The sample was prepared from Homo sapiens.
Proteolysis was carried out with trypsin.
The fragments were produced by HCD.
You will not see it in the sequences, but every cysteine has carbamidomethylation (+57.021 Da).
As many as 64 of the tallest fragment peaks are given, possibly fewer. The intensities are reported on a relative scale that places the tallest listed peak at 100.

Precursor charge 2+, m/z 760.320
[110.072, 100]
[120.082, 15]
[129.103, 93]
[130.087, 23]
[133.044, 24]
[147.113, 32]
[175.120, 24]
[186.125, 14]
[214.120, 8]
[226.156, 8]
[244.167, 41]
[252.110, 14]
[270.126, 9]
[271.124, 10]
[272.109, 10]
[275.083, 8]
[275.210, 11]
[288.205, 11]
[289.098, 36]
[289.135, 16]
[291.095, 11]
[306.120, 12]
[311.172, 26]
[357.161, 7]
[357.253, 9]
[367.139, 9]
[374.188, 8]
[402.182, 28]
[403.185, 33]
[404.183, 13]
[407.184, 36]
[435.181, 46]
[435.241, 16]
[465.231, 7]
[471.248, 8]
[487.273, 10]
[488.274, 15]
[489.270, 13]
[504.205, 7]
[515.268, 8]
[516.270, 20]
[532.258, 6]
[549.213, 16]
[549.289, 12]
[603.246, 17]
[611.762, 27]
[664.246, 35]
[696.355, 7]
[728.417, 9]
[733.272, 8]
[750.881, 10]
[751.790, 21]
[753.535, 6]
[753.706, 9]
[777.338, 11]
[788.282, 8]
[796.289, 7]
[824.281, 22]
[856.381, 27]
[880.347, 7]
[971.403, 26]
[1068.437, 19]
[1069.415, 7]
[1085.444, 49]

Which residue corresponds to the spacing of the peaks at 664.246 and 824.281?
The difference is 160.035, which corresponds to cysteine (C) with carbamidomethylation, residue mass 160.031.

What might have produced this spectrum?
[Gln->pyro-Glu]-QWHNDCFNCKK
Confidence: high, 99%
Could also be: none close

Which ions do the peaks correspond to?
110.072 [imm. H], 120.082 [imm. F], 129.103 [y1-18], 130.087 [y1-17], 133.044 [imm. C(cam)], 147.113 [y1], 252.110 [HN internal], 270.126 [a2], 275.083 [NC internal], 275.210 [y2], 289.135 [CK internal], 367.139 [HND internal], 407.184 [a3], 435.181 [b3], 435.241 [y3], 532.258 [y4-17], 549.213 [b4], 549.289 [y4], 603.246 [y9-17(2+)], 611.762 [y9(2+)], 664.246 [b5], 696.355 [y5], 751.790 [precursor-17(2+)], 796.289 [a6], 824.281 [b6], 856.381 [y6], 971.403 [y7], 1068.437 [y8-17], 1085.444 [y8]

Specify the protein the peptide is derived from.
Four and a half LIM domains protein 2 (FHL2, Q14192), residues 243 to 253.

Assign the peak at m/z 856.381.
m/z 856.381 = y6; the last 6 residues (CFNCKK), charge 1+.

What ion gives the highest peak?
The peak at m/z 110.072 belongs to imm. H, i.e. the immonium ion of histidine.